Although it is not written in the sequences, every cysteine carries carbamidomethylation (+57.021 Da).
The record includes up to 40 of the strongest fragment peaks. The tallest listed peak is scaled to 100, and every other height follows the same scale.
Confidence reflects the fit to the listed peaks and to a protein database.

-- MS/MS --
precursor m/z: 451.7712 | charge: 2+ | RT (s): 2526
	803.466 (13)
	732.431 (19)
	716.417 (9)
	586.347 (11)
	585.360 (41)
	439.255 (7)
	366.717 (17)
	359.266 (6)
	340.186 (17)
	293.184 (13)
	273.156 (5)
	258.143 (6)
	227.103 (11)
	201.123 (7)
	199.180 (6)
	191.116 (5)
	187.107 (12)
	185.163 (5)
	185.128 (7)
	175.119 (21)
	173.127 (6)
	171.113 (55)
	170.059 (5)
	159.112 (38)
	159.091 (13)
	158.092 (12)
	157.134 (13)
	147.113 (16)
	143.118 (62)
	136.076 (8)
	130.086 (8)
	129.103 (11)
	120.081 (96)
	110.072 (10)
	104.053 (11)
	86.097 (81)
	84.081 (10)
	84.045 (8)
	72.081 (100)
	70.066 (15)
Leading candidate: VAFPELVK
Probability: 0.99
Next best: none
Elemental formula: C44H71N9O11
Monoisotopic mass: 901.5273 Da
Mass error: +0.6 ppm
Share of listed intensity explained: 74%
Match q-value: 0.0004
Source protein: GDP-mannose 4,6-dehydratase (PSYICH_LOCUS6972, A0A9P0GD18)
Residues: 333-340
Neutral mass: 901.528 Da
Labelled peaks:
mz,ion
70.07,imm(P)
72.08,imm(V)
84.05,imm(E-H2O)
84.08,imm(K-NH3)
86.10,imm(L/I)
120.08,imm(F)
129.10,y1-H2O
130.09,y1-NH3
143.12,a2
147.11,y1
171.11,b2
227.10,internal-PE
293.18,y5++
340.19,internal-PEL
359.27,y3
366.72,y6++
439.26,internal-PELV
585.36,y5
732.43,y6
803.47,y7

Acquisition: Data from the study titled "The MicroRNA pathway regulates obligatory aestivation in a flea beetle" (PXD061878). This sample is of Psylliodes chrysocephalus origin. Enzyme used for proteolysis: trypsin. Data were collected with HCD fragmentation on Q Exactive.